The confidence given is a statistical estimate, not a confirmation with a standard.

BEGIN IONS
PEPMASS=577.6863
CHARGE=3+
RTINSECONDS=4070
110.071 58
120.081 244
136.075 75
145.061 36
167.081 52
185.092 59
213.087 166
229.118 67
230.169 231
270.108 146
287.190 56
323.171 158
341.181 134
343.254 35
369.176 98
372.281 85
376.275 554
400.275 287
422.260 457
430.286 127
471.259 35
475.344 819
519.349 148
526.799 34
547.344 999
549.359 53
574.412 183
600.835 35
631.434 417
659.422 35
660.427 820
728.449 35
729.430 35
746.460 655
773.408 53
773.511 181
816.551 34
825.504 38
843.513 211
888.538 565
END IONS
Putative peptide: (tmt)-GLFIIDPN(deam)GVVK(tmt) (confident)
Modifications: a TMT 6/10/11-plex tag on the N-terminus, deamidation on N8 and a TMT 6/10/11-plex tag on K12; Calculated mass: 1730.0384 Da; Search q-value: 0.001; Residues the ladder does not order: none
Identified fragments: b3 = 547.34 | b4 = 660.43 | y2 = 475.34 | y5 = 746.46 | b6 = 888.54 | y1 = 376.28 | y6++ = 422.26 | y4 = 631.43 | b2 = 400.28 | immonium F = 120.08 | tag ion = 230.17 | y6 = 843.51 | y3 = 574.41 | b5 = 773.51 | int DP = 213.09 | a3 = 519.35 | int PN(deam)G = 270.11 | int PN(deam)GV = 369.18 | a2 = 372.28 | int ID = 229.12 | int DP-CO = 185.09 | b1 = 287.19 | y7-NH3++ = 471.26 | y5-NH3 = 729.43

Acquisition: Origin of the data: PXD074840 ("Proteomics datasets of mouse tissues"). In terms of species, the sample is from Mus musculus. The sample: strain: C57BL/6N; sex: male and female mixed in TMT set. Digestion was done with trypsin. Instrument: Orbitrap Exploris 240, HCD.